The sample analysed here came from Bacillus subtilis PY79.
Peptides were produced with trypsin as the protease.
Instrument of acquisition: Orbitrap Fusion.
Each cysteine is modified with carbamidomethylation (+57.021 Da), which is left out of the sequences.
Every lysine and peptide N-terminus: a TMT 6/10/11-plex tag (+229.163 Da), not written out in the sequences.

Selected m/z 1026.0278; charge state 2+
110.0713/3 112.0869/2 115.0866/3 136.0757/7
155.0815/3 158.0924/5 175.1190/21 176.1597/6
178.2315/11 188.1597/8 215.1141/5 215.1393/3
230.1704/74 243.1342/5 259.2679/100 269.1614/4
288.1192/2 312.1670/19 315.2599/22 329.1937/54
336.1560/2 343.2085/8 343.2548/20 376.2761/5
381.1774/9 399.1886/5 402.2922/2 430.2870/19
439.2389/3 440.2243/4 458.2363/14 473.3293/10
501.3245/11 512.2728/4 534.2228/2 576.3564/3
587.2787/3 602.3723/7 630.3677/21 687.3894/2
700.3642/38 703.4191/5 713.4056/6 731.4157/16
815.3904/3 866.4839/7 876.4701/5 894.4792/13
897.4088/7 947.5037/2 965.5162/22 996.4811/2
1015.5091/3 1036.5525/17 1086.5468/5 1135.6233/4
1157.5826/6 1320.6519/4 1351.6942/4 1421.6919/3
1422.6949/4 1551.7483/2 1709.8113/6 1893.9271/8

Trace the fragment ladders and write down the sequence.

The precursor ion at m/z 1026.0278 carries charge 2+, so its neutral mass is 2050.041 Da.

y series | from C-terminus | start H2O + H+ (19.018):
y1 175.1190: +156.1012 = R
y3 329.1937: +154.0747 = a mass that would fit G + P
y4 458.2363: +129.0426 = E
y5 587.2787: +129.0424 = E
y6 700.3642: +113.0855 = L/I
y7 815.3904: +115.0262 = D
y9 1015.5091: +200.1187 = a mass that would fit L/I + S, or T + V
y10 1086.5468: +71.0377 = A
y11 1157.5826: +71.0358 = A
y12 1320.6519: +163.0693 = Y
y13 1421.6919: +101.0400 = T
Last y -> MH+ (whole peptide): 629.36 = residues left unassigned

From the N-terminus, the b series, with one proton (1.007) as its origin:
b1 343.2548: +342.2475 = L/I with the terminal +229.16
b2 430.2870: +87.0322 = S
b3 501.3245: +71.0375 = A
b4 630.3677: +129.0432 = E
b5 731.4157: +101.0480 = T
b6 894.4792: +163.0635 = Y
b7 965.5162: +71.0370 = A
b8 1036.5525: +71.0363 = A
b9 1135.6233: +99.0708 = V
b11 1351.6942: +216.0709 = a mass that would fit D + T, or E + S

b 1135.6233 plus y 815.3904 differs from the neutral mass plus two protons by 101.04 = T

Partial sequence: LSAETYAAVTDLEE[154.0747 Da]R. Any L could be I.

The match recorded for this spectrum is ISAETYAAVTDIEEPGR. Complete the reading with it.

PG accounts for the 154.0747 gap (calc. 154.074).
Its calculated mass is 2050.042 Da, and the precursor gives 2050.041.

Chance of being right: 0.99
Labelled peaks: [(175.12, "y_1"), (329.19, "y_3"), (458.24, "y_4"), (587.28, "y_5"), (700.36, "y_6"), (815.39, "y_7"), (1015.51, "y_9"), (1086.55, "y_10"), (1157.58, "y_11"), (1320.65, "y_12"), (1421.69, "y_13"), (343.25, "b_1"), (430.29, "b_2"), (501.32, "b_3"), (630.37, "b_4"), (731.42, "b_5"), (894.48, "b_6"), (965.52, "b_7"), (1036.55, "b_8"), (1135.62, "b_9"), (1351.69, "b_11"), (158.09, "y_1-NH3"), (215.11, "y_2-NH3"), (312.17, "y_3-NH3"), (440.22, "y_4-H2O"), (713.41, "b_5-H2O"), (876.47, "b_6-H2O"), (947.50, "b_7-H2O"), (315.26, "a_1"), (402.29, "a_2"), (473.33, "a_3"), (602.37, "a_4"), (703.42, "a_5"), (866.48, "a_6"), (155.08, "PG internal"), (215.14, "IE-CO internal"), (243.13, "IE internal"), (288.12, "SAE internal"), (336.16, "TYA internal"), (112.09, "R-NH3 immonium"), (136.08, "Y immonium"), (230.17, "tag ion"), (1422.69, "y_13 isotope")]